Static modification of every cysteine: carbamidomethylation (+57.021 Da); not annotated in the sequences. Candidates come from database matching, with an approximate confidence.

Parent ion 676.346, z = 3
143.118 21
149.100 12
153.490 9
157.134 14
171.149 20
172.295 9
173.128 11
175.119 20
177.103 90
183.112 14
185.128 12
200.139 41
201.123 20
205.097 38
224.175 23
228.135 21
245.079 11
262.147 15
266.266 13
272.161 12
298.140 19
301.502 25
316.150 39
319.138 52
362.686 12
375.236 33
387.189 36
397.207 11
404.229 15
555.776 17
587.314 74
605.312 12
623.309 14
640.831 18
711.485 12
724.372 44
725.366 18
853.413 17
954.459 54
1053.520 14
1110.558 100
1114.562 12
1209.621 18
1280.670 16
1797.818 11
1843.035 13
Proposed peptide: GFNIDSLAVGVTEHPDISR (confidence 99%)
Mods: none; Elemental formula: C88H139N25O30; Theoretical neutral mass: 2026.0120 Da; Share of listed intensity explained: 78%; Species: Streptomyces peucetius; Observed mass: 2026.016 Da
Assignments:
143.118 21 unknown
149.100 12 unknown
153.490 9 unknown
157.134 14 internal LA-CO
171.149 20 unknown
172.295 9 unknown
173.128 11 internal SL-CO
175.119 20 y1
177.103 90 a2
183.112 14 internal SL-H2O
185.128 12 internal LA
200.139 41 internal NI-CO
201.123 20 internal SL
205.097 38 b2
224.175 23 unknown
228.135 21 internal NI
245.079 11 unknown
262.147 15 y2
266.266 13 unknown
272.161 12 internal SLA
298.140 19 internal IDS-H2O
301.502 25 unknown
316.150 39 internal IDS
319.138 52 b3
362.686 12 y6++
375.236 33 y3
387.189 36 internal DSLA
397.207 11 unknown
404.229 15 unknown
555.776 17 y10++
587.314 74 y5
605.312 12 y11++
623.309 14 unknown
640.831 18 y12++
711.485 12 unknown
724.372 44 y6
725.366 18 unknown
853.413 17 y7
954.459 54 y8
1053.520 14 y9
1110.558 100 y10
1114.562 12 unknown
1209.621 18 y11
1280.670 16 y12
1797.818 11 unknown
1843.035 13 unknown

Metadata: organism=Streptomyces peucetius subsp. caesius. Digestion enzyme: trypsin. Acquired on Q Exactive HF with HCD.